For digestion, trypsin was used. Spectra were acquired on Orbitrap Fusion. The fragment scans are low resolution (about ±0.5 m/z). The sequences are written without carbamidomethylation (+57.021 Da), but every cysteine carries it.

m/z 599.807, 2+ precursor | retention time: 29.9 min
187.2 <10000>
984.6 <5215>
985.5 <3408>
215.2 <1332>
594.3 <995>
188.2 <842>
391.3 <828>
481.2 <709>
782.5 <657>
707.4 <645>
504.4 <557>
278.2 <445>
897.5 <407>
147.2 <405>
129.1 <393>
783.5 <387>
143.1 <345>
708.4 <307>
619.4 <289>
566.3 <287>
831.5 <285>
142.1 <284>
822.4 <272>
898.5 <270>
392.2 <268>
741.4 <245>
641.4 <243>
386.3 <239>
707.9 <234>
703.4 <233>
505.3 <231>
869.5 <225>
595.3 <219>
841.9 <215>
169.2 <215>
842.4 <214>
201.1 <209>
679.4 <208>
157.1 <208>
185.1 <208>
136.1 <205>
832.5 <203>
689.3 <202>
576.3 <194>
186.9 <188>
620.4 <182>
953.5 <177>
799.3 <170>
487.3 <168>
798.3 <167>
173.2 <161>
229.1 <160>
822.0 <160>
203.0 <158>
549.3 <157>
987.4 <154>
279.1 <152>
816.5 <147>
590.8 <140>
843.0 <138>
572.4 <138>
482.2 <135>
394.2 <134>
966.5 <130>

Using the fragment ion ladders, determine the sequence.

Since the precursor at m/z 599.807 has charge 2+, its neutral mass is 1197.599 Da.

From a start of water plus a proton (19.018), the y ions read from the C-terminal end:
y1 147.2: +128.2 = K/Q
y2 278.2: +131.0 = M
y3 391.3: +113.1 = L/I
y4 504.4: +113.1 = L/I
y5 619.4: +115.0 = D
y6 782.5: +163.1 = Y
y7 897.5: +115.0 = D
y8 984.6: +87.1 = S
From the final y ion to the whole peptide (MH+): 214.0 = a gap, perhaps D + V, or L/I + T

Together the steps give (214.0 Da)SDYDLLM(K/Q), with each open stretch written as its mass. L = Leu or Ile.

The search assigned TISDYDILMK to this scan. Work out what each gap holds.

- TI: calculated 214.132, observed 214.0
Whole peptide: calculated 1197.595 Da, measured 1197.599.

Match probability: 0.99
Annotation: 147.2 [y1], 278.2 [y2], 391.3 [y3], 504.4 [y4], 619.4 [y5], 782.5 [y6], 897.5 [y7], 984.6 [y8], 215.2 [b2], 129.1 [y1-H2O], 187.2 [a2], 136.1 [immonium Y], 392.2 [y3 iso1], 505.3 [y4 iso1], 783.5 [y6 iso1], 898.5 [y7 iso1], 985.5 [y8 iso1]